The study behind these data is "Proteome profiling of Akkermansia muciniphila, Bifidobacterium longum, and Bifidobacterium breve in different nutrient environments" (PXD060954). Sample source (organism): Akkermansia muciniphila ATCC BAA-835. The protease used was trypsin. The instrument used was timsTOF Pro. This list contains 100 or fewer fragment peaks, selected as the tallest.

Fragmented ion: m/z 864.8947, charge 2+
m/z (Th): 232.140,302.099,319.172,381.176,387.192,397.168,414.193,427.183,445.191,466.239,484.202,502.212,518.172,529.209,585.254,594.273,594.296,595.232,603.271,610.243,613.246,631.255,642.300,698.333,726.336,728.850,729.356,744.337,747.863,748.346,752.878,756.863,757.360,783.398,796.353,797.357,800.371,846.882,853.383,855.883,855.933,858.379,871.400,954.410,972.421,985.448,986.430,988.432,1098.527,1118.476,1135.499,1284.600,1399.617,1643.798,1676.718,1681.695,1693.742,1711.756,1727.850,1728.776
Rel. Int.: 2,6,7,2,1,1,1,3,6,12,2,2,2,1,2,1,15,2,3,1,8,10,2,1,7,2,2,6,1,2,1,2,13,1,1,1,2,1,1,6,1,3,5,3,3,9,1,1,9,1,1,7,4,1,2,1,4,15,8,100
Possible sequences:
1. ESLN[+0.9840]GELNNYQFSGR (secure, 99%)
Modifications: deamidation on N4; Elemental formula: C73H109N21O28; Theoretical neutral mass: 1727.7751 Da; Explained intensity: 78%; Bond coverage: 13 of 14; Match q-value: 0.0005; Taxon: Akkermansia muciniphila; Observed mass: 1727.775 Da; Order taken from the database: G14-R15
Ion assignments: y2 232.140 | internal-N[+0.9840]GE 302.099 | y3 319.172 | b4-H2O 427.183 | b4 445.191 | y4 466.239 | b5-H2O 484.202 | b5 502.212 | y5 594.296 | b6-H2O 613.246 | b6 631.255 | b7-H2O 726.336 | b7 744.337 | y13-NH3²⁺ 748.346 | y13²⁺ 756.863 | y6 757.360 | y14²⁺ 800.371 | y7-H2O 853.383 | parent-H2O²⁺ 855.883 | b8 858.379 | y7 871.400 | b9-H2O 954.410 | b9 972.421 | y8 985.448 | y9 1098.527 | y11 1284.600 | y12 1399.617 | parent 1728.776